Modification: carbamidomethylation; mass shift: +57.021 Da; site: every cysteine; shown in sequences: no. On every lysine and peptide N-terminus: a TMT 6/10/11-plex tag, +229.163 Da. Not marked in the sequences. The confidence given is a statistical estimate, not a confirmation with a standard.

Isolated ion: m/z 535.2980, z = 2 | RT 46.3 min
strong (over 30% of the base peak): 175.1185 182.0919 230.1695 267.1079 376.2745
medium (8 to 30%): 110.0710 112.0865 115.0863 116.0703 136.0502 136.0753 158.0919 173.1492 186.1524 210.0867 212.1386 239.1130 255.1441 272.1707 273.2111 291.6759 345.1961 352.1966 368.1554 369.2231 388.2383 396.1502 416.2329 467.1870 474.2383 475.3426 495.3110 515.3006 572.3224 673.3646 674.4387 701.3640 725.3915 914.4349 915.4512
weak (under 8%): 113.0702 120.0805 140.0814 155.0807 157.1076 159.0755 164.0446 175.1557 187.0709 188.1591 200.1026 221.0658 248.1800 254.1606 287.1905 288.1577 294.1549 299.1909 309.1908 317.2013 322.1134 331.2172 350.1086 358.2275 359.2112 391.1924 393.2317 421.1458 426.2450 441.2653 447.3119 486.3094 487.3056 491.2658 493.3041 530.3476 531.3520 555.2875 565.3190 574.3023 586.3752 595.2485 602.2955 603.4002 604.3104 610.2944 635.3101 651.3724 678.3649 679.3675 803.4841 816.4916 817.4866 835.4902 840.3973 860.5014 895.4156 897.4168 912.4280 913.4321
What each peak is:
112.0865 → immonium R-17
157.1076 → y1-18
158.0919 → y1-17
175.1185 → y1
230.1695 → cleaved tag
254.1606 → y2-18
255.1441 → y2-17
272.1707 → y2
317.2013 → a1
345.1961 → b1
352.1966 → y3-17
369.2231 → y3
388.2383 → a2
416.2329 → b2
487.3056 → a3
515.3006 → b3
555.2875 → y5
572.3224 → b4
673.3646 → a5
701.3640 → b5
725.3915 → y7
Proposed peptide: DAVGQ(+0.98)PPR
Posterior probability: 99%
Alternatives: none
Molecular formula: C43[13C]4H77N12[15N]O15; Precursor error: +4.5 ppm; Share of listed intensity explained: 35%; Cleavages seen: 7 of 7; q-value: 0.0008; Protein's organism: Homo sapiens; Order not fixed by the main ion series: none

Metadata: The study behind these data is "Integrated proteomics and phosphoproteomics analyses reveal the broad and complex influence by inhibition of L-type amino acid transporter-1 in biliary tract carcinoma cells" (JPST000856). Species of origin: Homo sapiens. Sample details: strain: HuCCT1; material: biliary tract cancer cells; extract: whole proteome. The protein sample was treated with trypsin for digestion. Recorded on Q Exactive.